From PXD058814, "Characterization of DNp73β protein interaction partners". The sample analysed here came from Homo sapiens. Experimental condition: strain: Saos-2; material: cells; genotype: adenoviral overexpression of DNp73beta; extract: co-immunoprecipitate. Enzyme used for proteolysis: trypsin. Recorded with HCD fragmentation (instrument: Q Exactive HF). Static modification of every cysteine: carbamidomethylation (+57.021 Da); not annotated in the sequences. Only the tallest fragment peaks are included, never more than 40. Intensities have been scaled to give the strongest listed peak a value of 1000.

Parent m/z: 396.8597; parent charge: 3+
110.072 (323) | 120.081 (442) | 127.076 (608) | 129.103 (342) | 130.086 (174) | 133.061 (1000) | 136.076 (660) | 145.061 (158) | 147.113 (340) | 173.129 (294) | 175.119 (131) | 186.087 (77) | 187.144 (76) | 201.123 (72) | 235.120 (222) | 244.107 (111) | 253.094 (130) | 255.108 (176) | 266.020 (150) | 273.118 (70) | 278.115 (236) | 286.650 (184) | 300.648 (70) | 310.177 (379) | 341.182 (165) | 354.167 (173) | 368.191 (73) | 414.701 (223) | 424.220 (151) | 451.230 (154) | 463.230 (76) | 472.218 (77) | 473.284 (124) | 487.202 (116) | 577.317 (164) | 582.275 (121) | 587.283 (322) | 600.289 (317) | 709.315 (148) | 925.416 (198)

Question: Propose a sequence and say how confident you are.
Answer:
  HPHDIIDDIN, firm, 99%

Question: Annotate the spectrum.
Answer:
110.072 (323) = immonium H | 120.081 (442) = none | 127.076 (608) = none | 129.103 (342) = none | 130.086 (174) = none | 133.061 (1000) = y1 | 136.076 (660) = none | 145.061 (158) = none | 147.113 (340) = none | 173.129 (294) = none | 175.119 (131) = none | 186.087 (77) = none | 187.144 (76) = none | 201.123 (72) = none | 235.120 (222) = b2 | 244.107 (111) = b4^2 | 253.094 (130) = none | 255.108 (176) = none | 266.020 (150) = none | 273.118 (70) = none | 278.115 (236) = none | 286.650 (184) = none | 300.648 (70) = b5^2 | 310.177 (379) = none | 341.182 (165) = none | 354.167 (173) = b3-H2O | 368.191 (73) = none | 414.701 (223) = b7^2 | 424.220 (151) = none | 451.230 (154) = none | 463.230 (76) = int PHDI | 472.218 (77) = b8^2 | 473.284 (124) = none | 487.202 (116) = b4 | 577.317 (164) = none | 582.275 (121) = b5-H2O | 587.283 (322) = none | 600.289 (317) = b5 | 709.315 (148) = none | 925.416 (198) = b8-H2O

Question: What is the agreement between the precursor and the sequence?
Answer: The deviation from the calculated m/z of 396.8596 is +0.1 ppm.

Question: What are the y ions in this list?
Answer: y1.

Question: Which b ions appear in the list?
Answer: b2, b4, b5, b7 and b8.